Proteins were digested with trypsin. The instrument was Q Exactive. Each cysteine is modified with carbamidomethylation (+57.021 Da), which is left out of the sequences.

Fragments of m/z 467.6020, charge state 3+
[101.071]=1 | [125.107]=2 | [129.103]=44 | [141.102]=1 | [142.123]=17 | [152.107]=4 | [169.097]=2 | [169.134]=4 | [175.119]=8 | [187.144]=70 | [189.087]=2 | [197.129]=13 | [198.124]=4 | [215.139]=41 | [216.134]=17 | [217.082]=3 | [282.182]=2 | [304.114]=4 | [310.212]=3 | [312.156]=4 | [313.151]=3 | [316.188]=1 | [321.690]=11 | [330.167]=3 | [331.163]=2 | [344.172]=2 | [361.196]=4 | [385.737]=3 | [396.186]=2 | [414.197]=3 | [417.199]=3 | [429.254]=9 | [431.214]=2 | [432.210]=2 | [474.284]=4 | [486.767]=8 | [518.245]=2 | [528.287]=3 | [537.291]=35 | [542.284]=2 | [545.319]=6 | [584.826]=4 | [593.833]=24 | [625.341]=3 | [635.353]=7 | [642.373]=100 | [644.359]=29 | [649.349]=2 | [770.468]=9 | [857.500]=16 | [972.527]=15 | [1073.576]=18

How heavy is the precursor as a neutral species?
With 1.00728 as the proton mass, (m/z − 1.00728) × 3 = 1399.784 Da.

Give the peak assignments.
| m/z | ion |
|---|---|
| 175.119 | y1 +R |
| 361.196 | y2 +W |
| 474.284 | y3 +I |
| 545.319 | y4 +A |
| 642.373 | y5 +P |
| 321.690 | y5(2+) |
| 770.468 | y6 +K |
| 385.737 | y6(2+) |
| 857.500 | y7 +S |
| 972.527 | y8 +D |
| 486.767 | y8(2+) |
| 1073.576 | y9 +T |
| 537.291 | y9(2+) |
| 593.833 | y10(2+) +L |
| 644.359 | y11(2+) +T |
| 215.139 | b2 +IT |
| 344.172 | y2-NH3 |
| 625.341 | y5-NH3 |
| 584.826 | y10-H2O(2+) |
| 635.353 | y11-H2O(2+) |
| 197.129 | b2-H2O |
| 310.212 | b3-H2O |
| 187.144 | a2 |
| 141.102 | internal PA-CO |
| 169.097 | internal PA |
| 189.087 | internal TD-CO |
| 198.124 | internal SK-H2O |
| 216.134 | internal SK |
| 217.082 | internal TD |
| 282.182 | internal PAI |
| 304.114 | internal TDS |
| 312.156 | internal LTD-H2O |
| 313.151 | internal DSK-H2O |
| 316.188 | internal TLT |
| 330.167 | internal LTD |
| 331.163 | internal DSK |
| 417.199 | internal LTDS |
| 431.214 | internal TLTD |
| 432.210 | internal TDSK |

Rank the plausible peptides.
ITLTDSKPAIWR
Estimated probability: 0.99
Alternative assignments: none

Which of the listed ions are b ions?
b2.

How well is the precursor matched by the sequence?
That is an error of +1.3 ppm, since the calculated m/z is 467.6014.

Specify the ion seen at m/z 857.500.
At m/z 857.500: y7, corresponding to the last 7 residues (SKPAIWR), charge 1+.